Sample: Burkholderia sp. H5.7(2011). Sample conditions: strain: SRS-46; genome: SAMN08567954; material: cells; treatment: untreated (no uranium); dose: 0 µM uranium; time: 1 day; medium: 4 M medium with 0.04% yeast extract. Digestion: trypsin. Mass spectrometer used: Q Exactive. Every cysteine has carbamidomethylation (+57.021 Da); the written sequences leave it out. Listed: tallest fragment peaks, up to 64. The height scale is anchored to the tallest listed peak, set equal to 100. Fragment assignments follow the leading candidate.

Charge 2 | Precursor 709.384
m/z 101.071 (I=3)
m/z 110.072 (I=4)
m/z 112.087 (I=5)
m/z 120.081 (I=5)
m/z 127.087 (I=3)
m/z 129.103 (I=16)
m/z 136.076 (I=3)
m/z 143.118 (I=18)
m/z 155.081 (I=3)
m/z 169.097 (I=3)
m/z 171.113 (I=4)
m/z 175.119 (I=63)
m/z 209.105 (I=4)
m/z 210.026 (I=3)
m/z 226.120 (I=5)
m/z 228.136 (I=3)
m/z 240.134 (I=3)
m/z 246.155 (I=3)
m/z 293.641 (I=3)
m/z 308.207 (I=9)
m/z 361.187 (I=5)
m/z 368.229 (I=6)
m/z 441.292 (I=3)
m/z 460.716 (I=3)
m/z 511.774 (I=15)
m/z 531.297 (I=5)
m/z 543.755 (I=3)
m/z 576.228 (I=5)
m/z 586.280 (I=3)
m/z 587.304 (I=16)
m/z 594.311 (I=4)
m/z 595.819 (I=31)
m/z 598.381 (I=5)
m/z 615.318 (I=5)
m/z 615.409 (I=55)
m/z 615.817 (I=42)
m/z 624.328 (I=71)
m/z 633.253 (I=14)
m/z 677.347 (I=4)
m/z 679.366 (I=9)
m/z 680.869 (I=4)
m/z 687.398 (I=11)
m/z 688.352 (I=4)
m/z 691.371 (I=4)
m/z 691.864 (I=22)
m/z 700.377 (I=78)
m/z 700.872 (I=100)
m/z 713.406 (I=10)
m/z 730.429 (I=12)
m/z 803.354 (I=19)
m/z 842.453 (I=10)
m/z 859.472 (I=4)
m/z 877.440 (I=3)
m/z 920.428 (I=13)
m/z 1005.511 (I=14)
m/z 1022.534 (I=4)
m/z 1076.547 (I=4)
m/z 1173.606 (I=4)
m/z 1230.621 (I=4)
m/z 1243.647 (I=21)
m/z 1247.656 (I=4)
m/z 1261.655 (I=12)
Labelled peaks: 175.119 (y1 +R) | 615.409 (y5) | 730.429 (y6 +D) | 859.472 (y7 +E) | 1022.534 (y8 +Y) | 511.774 (y8++) | 595.819 (y10++ +PA) | 1247.656 (y11 +G) | 624.328 (y11++) | 680.869 (y12++ +I) | 171.113 (b2 +GI) | 228.136 (b3 +G) | 803.354 (b8) | 1243.647 (b12) | 598.381 (y5-NH3) | 713.406 (y6-NH3) | 842.453 (y7-NH3) | 1005.511 (y8-NH3) | 1076.547 (y9-NH3) | 1173.606 (y10-NH3) | 587.304 (y10-NH3++) | 1230.621 (y11-NH3) | 615.318 (y11-H2O++) | 615.817 (y11-NH3++) | 143.118 (a2) | 700.377 (precursor-H2O++) | 700.872 (precursor-NH3++) | 127.087 (internal GP-CO) | 155.081 (internal GP) | 169.097 (internal PA) | 226.120 (internal GPA) | 441.292 (internal KVGR) | 576.228 (internal PAYED) | 112.087 (imm. R-NH3) | 136.076 (imm. Y)
Proposed peptides:
1) GIGPAYEDKVGRR (0.99)
PTMs: none | Calculated mass: 1416.7474 Da | Neutral mass: 1416.753 Da